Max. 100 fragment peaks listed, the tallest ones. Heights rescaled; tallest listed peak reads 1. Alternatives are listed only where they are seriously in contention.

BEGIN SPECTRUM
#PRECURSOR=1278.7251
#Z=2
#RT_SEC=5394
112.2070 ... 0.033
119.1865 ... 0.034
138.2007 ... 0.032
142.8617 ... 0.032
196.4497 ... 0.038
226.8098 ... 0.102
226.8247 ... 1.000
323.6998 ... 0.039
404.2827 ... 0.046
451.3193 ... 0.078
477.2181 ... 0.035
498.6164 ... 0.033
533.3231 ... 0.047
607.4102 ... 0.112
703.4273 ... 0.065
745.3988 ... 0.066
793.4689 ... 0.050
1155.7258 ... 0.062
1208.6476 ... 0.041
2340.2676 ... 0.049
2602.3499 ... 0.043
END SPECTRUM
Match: [+304.2071]-VEGITEQFVTLEIADGVK[+304.2071] (confidence 0.90)
Modified residues: a TMTpro tag on the N-terminus and a TMTpro tag on K18
Molecular formula: C103[13C]14H192N22[15N]4O36
Calculated monoisotopic mass: 2555.4344 Da
Matched intensity: 22%
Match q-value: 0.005
From protein: Sec translocon accessory complex subunit YajC (yajC, Q6MKZ1)
Location: 79-96
Precursor neutral mass: 2555.436 Da
Annotation:
b1: 404.2827
y1: 451.3193
b2: 533.3231
y3: 607.4102
b4: 703.4273
y5: 793.4689
b8: 1208.6476

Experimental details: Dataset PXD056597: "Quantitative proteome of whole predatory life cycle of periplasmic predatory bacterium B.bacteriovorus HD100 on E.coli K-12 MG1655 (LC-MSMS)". Source organism: Bdellovibrio bacteriovorus HD100. Recorded for this sample: strain: HD100 and K-12 MG1655; material: cell pellet; genotype: wild type; medium: Ca/HEPES buffer. Proteolysis: trypsin. MS/MS acquired on Orbitrap Fusion Lumos.